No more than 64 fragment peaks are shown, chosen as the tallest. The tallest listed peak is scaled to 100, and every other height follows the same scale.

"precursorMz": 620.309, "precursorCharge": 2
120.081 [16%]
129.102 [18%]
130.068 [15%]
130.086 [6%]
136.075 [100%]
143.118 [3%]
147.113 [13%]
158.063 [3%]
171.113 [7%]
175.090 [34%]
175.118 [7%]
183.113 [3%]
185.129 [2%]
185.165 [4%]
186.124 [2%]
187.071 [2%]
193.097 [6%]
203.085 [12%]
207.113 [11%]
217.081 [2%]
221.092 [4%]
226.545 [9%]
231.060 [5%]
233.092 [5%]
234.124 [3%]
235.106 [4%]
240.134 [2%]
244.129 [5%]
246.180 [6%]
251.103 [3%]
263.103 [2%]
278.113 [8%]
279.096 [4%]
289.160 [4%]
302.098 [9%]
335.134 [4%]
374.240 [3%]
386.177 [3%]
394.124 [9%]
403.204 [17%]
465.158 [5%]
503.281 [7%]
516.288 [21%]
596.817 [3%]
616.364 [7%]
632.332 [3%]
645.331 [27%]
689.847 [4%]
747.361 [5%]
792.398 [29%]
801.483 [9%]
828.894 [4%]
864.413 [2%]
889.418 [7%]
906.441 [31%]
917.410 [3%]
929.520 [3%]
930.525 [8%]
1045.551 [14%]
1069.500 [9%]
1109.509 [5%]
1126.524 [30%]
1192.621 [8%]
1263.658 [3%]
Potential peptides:
* IGYNFEINNR - 99%
Modifications: none; Molecular formula: C55H82N16O17; Monoisotopic mass: 1238.6044 Da; Explained intensity: 54%; Taxon: Fervidobacterium pennivorans; Stretches of unproven order: none
Assigned peaks:
120.081 [16%] [imm. F]
129.102 [18%] [none]
130.068 [15%] [none]
130.086 [6%] [none]
136.075 [100%] [imm. Y]
143.118 [3%] [a2]
147.113 [13%] [none]
158.063 [3%] [none]
171.113 [7%] [b2]
175.090 [34%] [none]
175.118 [7%] [y1]
183.113 [3%] [none]
185.129 [2%] [none]
185.165 [4%] [none]
186.124 [2%] [none]
187.071 [2%] [none]
193.097 [6%] [internal GY-CO]
203.085 [12%] [none]
207.113 [11%] [none]
217.081 [2%] [none]
221.092 [4%] [internal GY]
226.545 [9%] [none]
231.060 [5%] [none]
233.092 [5%] [none]
234.124 [3%] [none]
235.106 [4%] [none]
240.134 [2%] [none]
244.129 [5%] [none]
246.180 [6%] [none]
251.103 [3%] [none]
263.103 [2%] [none]
278.113 [8%] [internal YN]
279.096 [4%] [none]
289.160 [4%] [y2]
302.098 [9%] [none]
335.134 [4%] [internal GYN]
374.240 [3%] [none]
386.177 [3%] [y3-NH3]
394.124 [9%] [none]
403.204 [17%] [y3]
465.158 [5%] [none]
503.281 [7%] [none]
516.288 [21%] [y4]
596.817 [3%] [none]
616.364 [7%] [none]
632.332 [3%] [none]
645.331 [27%] [y5]
689.847 [4%] [none]
747.361 [5%] [none]
792.398 [29%] [y6]
801.483 [9%] [none]
828.894 [4%] [none]
864.413 [2%] [none]
889.418 [7%] [y7-NH3]
906.441 [31%] [y7]
917.410 [3%] [none]
929.520 [3%] [none]
930.525 [8%] [none]
1045.551 [14%] [none]
1069.500 [9%] [y8]
1109.509 [5%] [y9-NH3]
1126.524 [30%] [y9]
1192.621 [8%] [none]
1263.658 [3%] [none]

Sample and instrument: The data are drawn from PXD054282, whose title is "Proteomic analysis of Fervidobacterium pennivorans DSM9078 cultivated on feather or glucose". Sample from Fervidobacterium pennivorans DSM 9078. Recorded for this sample: strain: DSM 9078; genome: CP003260. Protease for the digest: trypsin. The mass spectrometer was Orbitrap Exploris 480.